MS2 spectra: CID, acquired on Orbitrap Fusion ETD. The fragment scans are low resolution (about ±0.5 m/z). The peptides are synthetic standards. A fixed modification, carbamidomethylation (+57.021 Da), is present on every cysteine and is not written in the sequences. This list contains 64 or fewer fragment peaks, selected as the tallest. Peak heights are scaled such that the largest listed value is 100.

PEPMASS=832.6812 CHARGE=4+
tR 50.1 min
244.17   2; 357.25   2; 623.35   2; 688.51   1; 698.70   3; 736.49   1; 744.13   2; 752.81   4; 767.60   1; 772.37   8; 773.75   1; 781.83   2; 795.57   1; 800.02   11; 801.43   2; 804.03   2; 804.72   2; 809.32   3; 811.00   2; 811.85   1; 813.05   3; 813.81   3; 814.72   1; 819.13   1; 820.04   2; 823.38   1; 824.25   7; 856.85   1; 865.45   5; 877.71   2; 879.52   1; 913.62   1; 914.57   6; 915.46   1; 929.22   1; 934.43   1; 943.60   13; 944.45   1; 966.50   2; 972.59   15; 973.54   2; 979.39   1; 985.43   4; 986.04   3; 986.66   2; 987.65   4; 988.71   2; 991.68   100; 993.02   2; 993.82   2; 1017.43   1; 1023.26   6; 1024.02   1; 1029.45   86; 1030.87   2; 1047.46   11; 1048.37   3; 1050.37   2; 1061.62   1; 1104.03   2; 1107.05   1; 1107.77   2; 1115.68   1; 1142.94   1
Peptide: DQLGSSFYSHLPELHIFQIKGEIGNQLEK
Estimated confidence: 0.99
Also possible: -
PTMs: none | Formula: C151H231N39O46 | Precursor mass error: +0.6 ppm | Explained intensity: 50% | Cleavages seen: 13 of 28 | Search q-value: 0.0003 | Precursor neutral mass: 3326.696 Da | Order taken from the database: D1-Q2, S6-F7, P12-E13, L14-H15, I16-K20, G21-E22, I23-K29
Assigned peaks: 991.68 y26^3; 972.59 y25^3; 943.60 y24^3; 800.02 y14-H2O^2 or b21^3; 1047.46 y18^2; 865.45 y22^3; 987.65 y9; 985.43 b9; 698.70 y18^3; 809.32 y14^2; 1104.03 y19^2; 811.00 y21^3; 244.17 b2; 801.43 y7; 623.35 y16^3; 988.71 y9+i